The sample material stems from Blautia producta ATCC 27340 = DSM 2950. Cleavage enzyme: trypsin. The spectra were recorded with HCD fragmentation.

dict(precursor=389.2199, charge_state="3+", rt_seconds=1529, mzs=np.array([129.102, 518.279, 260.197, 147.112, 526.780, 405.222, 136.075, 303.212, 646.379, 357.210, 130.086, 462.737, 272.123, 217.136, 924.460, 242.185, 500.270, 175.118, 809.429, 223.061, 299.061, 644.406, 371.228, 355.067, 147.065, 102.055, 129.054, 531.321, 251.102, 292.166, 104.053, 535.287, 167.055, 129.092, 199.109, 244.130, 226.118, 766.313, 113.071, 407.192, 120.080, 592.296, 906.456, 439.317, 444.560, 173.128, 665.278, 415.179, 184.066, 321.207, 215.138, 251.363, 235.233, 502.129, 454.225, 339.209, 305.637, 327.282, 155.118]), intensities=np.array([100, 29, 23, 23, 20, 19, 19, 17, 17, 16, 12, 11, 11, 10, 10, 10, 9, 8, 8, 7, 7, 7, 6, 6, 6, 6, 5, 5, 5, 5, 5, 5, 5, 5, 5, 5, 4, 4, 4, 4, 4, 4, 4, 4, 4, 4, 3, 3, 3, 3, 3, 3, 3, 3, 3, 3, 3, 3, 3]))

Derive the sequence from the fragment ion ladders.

Precursor record: m/z 389.2199 | charge 3+ | neutral mass 1164.638 Da.

Stepping through the y ions from the C-terminus, beginning from water plus a proton (19.018):
y1 147.112: +128.094 = K
y2 260.197: +113.085 = L/I
y4 518.279: +258.082 = a mass that would fit E + E
y5 646.379: +128.100 = K
y6 809.429: +163.050 = Y
y7 924.460: +115.031 = D
Mass difference, last y ion to MH+: 241.19 = a gap that could be K + L/I

Starting from a proton (1.007), the b series reads from the N-terminus:
b2 242.185: +241.178 = a gap that could be K + L/I
b3 357.210: +115.025 = D
b ion 906.456: +549.246 = a gap (residues unknown)
What is left from the last b ion to MH+ less water: 241.18 = a gap that could be K + L/I

These singly charged ions give only part of the sequence: [gap 241.178]DYK[gap 258.082]LK. L stands for leucine or isoleucine, which have the same mass.

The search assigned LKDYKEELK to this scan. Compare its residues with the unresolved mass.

The gap of 241.178 is LK, calculated 241.179.
The gap of 258.082 is EE, calculated 258.085.
Calculated mass 1164.639 Da; observed 1164.638 Da.

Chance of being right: 0.99
Peak assignments:
- Imm-E, 102.055
- y1-H2O, 129.102
- y1-NH3, 130.086
- Imm-Y, 136.075
- y1, 147.112
- b2, 242.185
- int KD, 244.130
- y2, 260.197
- int YK, 292.166
- b3-H2O, 339.209
- b3, 357.210
- y3-H2O, 371.228
- y6++, 405.222
- int KDY, 407.192
- y7-NH3++, 454.225
- y7++, 462.737
- y4-H2O, 500.270
- y4, 518.279
- y8++, 526.780
- int KDYK, 535.287
- y5, 646.379
- y6, 809.429
- b7, 906.456
- y7, 924.460